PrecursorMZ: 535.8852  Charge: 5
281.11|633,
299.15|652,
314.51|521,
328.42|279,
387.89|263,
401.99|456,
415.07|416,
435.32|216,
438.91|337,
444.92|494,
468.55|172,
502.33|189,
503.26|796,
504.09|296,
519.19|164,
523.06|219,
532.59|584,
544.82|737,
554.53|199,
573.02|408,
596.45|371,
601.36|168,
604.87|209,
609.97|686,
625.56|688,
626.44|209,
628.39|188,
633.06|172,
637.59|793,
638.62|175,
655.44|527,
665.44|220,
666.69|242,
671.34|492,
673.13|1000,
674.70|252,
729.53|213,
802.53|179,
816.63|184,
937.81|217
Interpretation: FIRTHFSGSGKLAGGDIEHYLLEK 90%
PTMs: none
Backbone bonds with an ion: 8 of 23
Organism: Caenorhabditis elegans
Measured neutral mass: 2674.390 Da
Order not shown by the fragments: F1-H5, F6-S7, G8-K11, G14-D16, I17-H19, L21-K24
Peak identities: 673.13 (y(12)²⁺) | 544.82 (b(16)³⁺) | 625.56 (y(18)³⁺ or b(18)³⁺) | 609.97 (b(11)²⁺) | 532.59 (precursor-H2O⁵⁺) | 655.44 (b(5)) | 444.92 (b(12)³⁺) | 671.34 (b(19)³⁺) | 401.99 (b(6)²⁺ or y(6)²⁺) | 596.45 (y(17)³⁺) | 328.42 (b(5)²⁺) | 674.70 (y(19)³⁺) | 666.69 (b(12)²⁺) | 665.44 (y(5)) | 523.06 (y(8)²⁺) | 937.81 (y(18)²⁺ or b(18)²⁺) | 729.53 (y(13)²⁺) | 502.33 (y(4)) | 816.63 (b(16)²⁺) | 802.53 (y(6) or b(6)) | 468.55 (b(13)³⁺)

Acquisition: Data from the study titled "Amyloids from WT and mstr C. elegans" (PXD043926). The biological source of the sample is Caenorhabditis elegans. Digestion of the proteins employed trypsin. How were the spectra acquired? On Orbitrap Fusion Lumos, using HCD. Fragment masses are of low resolution, good to about 0.5 m/z.